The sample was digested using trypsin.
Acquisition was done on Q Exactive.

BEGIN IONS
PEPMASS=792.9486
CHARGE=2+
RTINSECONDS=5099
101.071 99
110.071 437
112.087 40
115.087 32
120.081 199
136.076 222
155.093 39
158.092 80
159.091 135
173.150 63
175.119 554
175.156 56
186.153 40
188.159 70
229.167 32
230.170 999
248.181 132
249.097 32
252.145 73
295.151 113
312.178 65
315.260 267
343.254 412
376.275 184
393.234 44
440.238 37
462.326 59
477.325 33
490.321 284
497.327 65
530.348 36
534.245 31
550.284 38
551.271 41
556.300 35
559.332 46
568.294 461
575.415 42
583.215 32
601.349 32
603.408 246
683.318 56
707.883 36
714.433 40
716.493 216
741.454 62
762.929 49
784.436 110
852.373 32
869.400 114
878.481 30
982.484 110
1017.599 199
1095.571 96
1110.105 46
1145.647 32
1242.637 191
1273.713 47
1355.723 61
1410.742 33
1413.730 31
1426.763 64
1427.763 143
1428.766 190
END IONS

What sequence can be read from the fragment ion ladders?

Given a precursor m/z of 792.9486 and a charge of 2+, the neutral mass equals 1583.883 Da.

Starting from water plus a proton (19.018), the y series reads from the C-terminus:
y1 175.119: +156.101 = R
y2 312.178: +137.059 = H
y3 440.238: +128.060 = Q
y4 568.294: +128.056 = Q
y5 683.318: +115.024 = D
y6 869.400: +186.082 = W
y7 982.484: +113.084 = L/I
y8 1095.571: +113.087 = L/I
y9 1242.637: +147.066 = F
From the end of the y ladder to the whole peptide (MH+): 342.25 = L/I with the terminal +229.16

b ladder (N-terminus first), start = proton (1.007):
b1 343.254: +342.247 = L/I with the terminal +229.16
b2 490.321: +147.067 = F
b3 603.408: +113.087 = L/I
b4 716.493: +113.085 = L/I
b6 1017.599: +301.106 = a gap, perhaps D + W
b7 1145.647: +128.048 = Q
b8 1273.713: +128.066 = Q
Remaining mass between the last b ion and MH+ - H2O: 293.17 = a gap, perhaps H + R

Calculated mass 1583.878 Da; matched peptide [TMT6plex]-LFLLWDQQHR. Telling L from I takes more than these masses.

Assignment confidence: 99%
Labelled peaks:
Q immonium 101.07
H immonium 110.07
R-NH3 immonium 112.09
F immonium 120.08
y_1-NH3 158.09
W immonium 159.09
y_1 175.12
tag ion 230.17
y_2-NH3 295.15
y_2 312.18
a_1 315.26
b_1 343.25
y_3 440.24
a_2 462.33
b_2 490.32
y_4-H2O 550.28
y_4-NH3 551.27
y_4 568.29
a_3 575.42
b_3 603.41
y_5 683.32
b_4 716.49
parent-NH3(2+) 784.44
y_6-NH3 852.37
y_6 869.40
y_7 982.48
b_6 1017.60
y_8 1095.57
b_7 1145.65
y_9 1242.64
b_8 1273.71